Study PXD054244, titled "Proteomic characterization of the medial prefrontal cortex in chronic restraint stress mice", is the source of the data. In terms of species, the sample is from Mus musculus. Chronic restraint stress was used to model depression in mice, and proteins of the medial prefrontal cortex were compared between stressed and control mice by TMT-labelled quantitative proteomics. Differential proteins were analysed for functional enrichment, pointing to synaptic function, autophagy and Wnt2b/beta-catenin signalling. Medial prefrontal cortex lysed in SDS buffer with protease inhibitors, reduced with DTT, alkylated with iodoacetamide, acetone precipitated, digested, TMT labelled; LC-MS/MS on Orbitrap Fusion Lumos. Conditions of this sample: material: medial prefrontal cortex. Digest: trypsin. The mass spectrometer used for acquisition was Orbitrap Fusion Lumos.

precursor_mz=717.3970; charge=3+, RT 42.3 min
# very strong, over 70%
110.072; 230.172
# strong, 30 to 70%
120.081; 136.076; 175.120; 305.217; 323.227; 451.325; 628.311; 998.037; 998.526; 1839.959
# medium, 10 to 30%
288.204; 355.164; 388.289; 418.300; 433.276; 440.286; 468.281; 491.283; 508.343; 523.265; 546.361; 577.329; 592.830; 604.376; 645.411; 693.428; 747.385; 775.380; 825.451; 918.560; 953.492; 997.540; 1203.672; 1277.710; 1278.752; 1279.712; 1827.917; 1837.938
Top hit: (tmtpro)-YC(cam)FPFGRPEGALK(tmtpro)
ID confidence: high
Runners-up: none found
Monoisotopic mass: 2149.1640 Da; Precursor mass error: +2.4 ppm; Explained intensity: 32%; Observed mass: 2149.169 Da; Order taken from the database: F5-R7, P8-L12
Assigned peaks: 120.081: immonium F, 451.325: y1, 305.217: intact tag, 136.076: immonium Y, 628.311: b2, 1278.752: y9, 468.281: b1, 775.380: b3, 355.164: internal PEGA, 440.286: a1, 747.385: a3, 918.560: y6